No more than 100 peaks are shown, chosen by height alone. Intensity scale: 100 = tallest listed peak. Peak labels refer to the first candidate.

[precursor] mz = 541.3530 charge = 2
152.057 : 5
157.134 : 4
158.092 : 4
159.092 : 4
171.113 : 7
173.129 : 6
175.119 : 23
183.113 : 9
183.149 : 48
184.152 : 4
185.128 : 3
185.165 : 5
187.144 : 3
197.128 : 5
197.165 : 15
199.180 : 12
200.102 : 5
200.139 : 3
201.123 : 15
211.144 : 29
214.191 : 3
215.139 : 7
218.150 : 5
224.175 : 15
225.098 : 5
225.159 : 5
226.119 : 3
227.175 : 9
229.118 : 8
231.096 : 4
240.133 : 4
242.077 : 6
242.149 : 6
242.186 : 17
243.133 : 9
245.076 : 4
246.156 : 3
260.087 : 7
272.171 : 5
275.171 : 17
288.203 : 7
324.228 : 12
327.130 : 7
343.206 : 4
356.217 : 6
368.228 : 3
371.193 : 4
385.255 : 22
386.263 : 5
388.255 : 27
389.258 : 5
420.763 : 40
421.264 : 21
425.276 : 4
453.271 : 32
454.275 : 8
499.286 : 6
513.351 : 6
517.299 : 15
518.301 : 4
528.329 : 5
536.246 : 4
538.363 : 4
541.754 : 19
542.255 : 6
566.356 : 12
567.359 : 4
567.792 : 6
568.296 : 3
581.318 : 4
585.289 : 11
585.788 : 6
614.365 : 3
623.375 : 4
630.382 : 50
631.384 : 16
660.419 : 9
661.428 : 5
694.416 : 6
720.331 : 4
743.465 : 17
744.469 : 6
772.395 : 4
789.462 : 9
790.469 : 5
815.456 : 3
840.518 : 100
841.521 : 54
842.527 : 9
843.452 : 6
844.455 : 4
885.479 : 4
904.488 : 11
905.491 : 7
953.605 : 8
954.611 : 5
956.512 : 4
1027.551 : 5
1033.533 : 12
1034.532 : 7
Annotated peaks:
* 218.150 = y2 +AK
* 275.171 = y3 +G
* 388.255 = y4 +I
* 517.299 = y5 +E
* 630.382 = y6 +L
* 743.465 = y7 +I
* 840.518 = y8 +P
* 420.763 = y8++
* 953.605 = y9 +L
* 242.186 = b2 +KL
* 200.139 = y2-H2O
* 201.123 = y2-NH3
* 499.286 = y5-H2O
* 224.175 = b2-H2O
* 225.159 = b2-NH3
* 214.191 = a2
* 242.149 = internal-IGA
* 324.228 = internal-LPI
* 356.217 = internal-ILE
* 371.193 = internal-EIGA
* 453.271 = internal-PILE
* 566.356 = internal-PILEI
* 623.375 = internal-PILEIG
* 389.258 = y4 isotope
* 421.264 = y8++ isotope
* 454.275 = internal-PILE isotope
* 518.301 = y5 isotope
* 567.359 = internal-PILEI isotope
* 631.384 = y6 isotope
* 744.469 = y7 isotope
* 841.521 = y8 isotope
* 842.527 = y8 2nd isotope
* 954.611 = y9 isotope
Candidate: KLPILEIGAK (confidence 0.99)
Formula: C51H92N12O13 | Calculated mass: 1080.6907 Da | Explained intensity: 52% | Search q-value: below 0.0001 | Precursor neutral mass: 1080.691 Da
Likely also present: IDGSLTEDEFKPLR, 3+, precursor 540.61. Ions: y1 175.119, b2 229.118, y2 288.203, y3 385.255, y4 513.351, y5 660.419, y6 789.462, y7 904.488, y8 1033.533

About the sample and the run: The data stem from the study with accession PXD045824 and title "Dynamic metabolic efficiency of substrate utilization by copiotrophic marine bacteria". Species in the dataset: Alteromonas macleodii and Ruegeria pomeroyi DSS-3. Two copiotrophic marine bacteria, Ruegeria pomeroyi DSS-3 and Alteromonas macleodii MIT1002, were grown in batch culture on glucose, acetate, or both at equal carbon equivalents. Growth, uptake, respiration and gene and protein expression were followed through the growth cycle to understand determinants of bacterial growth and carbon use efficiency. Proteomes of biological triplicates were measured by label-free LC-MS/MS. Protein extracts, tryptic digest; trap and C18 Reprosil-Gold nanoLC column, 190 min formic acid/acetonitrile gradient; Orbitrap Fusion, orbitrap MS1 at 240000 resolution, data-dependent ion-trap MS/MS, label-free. Sample details: strain: DSS-3; material: cells; medium: glucose + acetate. Enzyme used for proteolysis: trypsin. Note that the instrument was Orbitrap Fusion.